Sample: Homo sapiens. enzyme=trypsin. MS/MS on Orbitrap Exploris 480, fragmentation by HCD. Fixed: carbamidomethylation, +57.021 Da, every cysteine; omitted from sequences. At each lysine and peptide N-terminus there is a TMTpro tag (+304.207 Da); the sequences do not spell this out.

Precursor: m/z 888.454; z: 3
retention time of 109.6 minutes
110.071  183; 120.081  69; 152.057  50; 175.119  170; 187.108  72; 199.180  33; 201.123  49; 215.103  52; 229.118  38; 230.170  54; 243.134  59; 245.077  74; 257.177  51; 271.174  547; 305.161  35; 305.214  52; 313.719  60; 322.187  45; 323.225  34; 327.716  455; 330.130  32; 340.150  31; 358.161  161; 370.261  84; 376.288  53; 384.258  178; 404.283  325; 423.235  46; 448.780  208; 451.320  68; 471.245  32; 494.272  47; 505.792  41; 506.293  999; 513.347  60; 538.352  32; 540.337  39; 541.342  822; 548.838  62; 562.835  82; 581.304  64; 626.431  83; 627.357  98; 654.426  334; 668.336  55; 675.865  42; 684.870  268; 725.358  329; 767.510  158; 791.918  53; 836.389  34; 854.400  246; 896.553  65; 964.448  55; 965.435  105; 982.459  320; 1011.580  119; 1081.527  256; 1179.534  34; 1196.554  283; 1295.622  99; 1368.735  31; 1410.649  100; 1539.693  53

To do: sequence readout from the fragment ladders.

Precursor record: m/z 888.454 | charge 3+ | neutral mass 2662.340 Da.

y series, reading in from the C-terminus, initial value water plus a proton (19.018):
y1 175.119: +156.101 = R
y2 322.187: +147.068 = F
y3 423.235: +101.048 = T
y4 494.272: +71.037 = A
y5 581.304: +87.032 = S
y6 668.336: +87.032 = S
y7 725.358: +57.022 = G
y8 854.400: +129.042 = E
y9 982.459: +128.059 = Q
y10 1081.527: +99.068 = V
y11 1196.554: +115.027 = D
y12 1295.622: +99.068 = V
y13 1410.649: +115.027 = D
y14 1539.693: +129.044 = E
Subtract the last y ion from the whole peptide (MH+): 1123.65 = a gap (residues unknown)

b series read N-terminus first; origin at a proton (1.007):
b1 404.283: +403.276 = V with the terminal +304.21
b2 541.342: +137.059 = H
b3 654.426: +113.084 = L/I
b4 767.510: +113.084 = L/I
b5 896.553: +129.043 = E
b6 1011.580: +115.027 = D
b ion 1368.735: +357.155 = a gap (residues unknown)

From b 1011.580, y 1539.693 and the neutral mass: 113.08 = L/I

The peptide in the match is VHIIEDLEDVDVQEGSSATFR, at 2662.341 Da by calculation. The ladders do not distinguish L from I.

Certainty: 99%
Peak assignments: 175.119 is y(1), 322.187 is y(2), 423.235 is y(3), 494.272 is y(4), 581.304 is y(5), 668.336 is y(6), 725.358 is y(7), 854.400 is y(8), 982.459 is y(9), 1081.527 is y(10), 1196.554 is y(11), 1295.622 is y(12), 1410.649 is y(13), 1539.693 is y(14), 404.283 is b(1), 541.342 is b(2), 271.174 is b(2)++, 654.426 is b(3), 327.716 is b(3)++, 767.510 is b(4), 384.258 is b(4)++, 896.553 is b(5), 448.780 is b(5)++, 1011.580 is b(6), 506.293 is b(6)++, 562.835 is b(7)++, 627.357 is b(8)++, 1368.735 is b(9), 684.870 is b(9)++, 791.918 is b(11)++, 305.161 is y(2)-NH3, 836.389 is y(8)-H2O, 964.448 is y(9)-H2O, 965.435 is y(9)-NH3, 1179.534 is y(11)-NH3, 675.865 is b(9)-H2O++, 376.288 is a(1), 513.347 is a(2), 626.431 is a(3), 187.108 is int. DV-CO, 201.123 is int. DL-CO, 215.103 is int. DV, 229.118 is int. DL, 243.134 is int. IE, 245.077 is int. ED, 330.130 is int. DVD, 340.150 is int. IED-H2O, 358.161 is int. IED, 471.245 is int. IIED, 110.071 is imm H, 120.081 is imm F, 305.214 is cleaved tag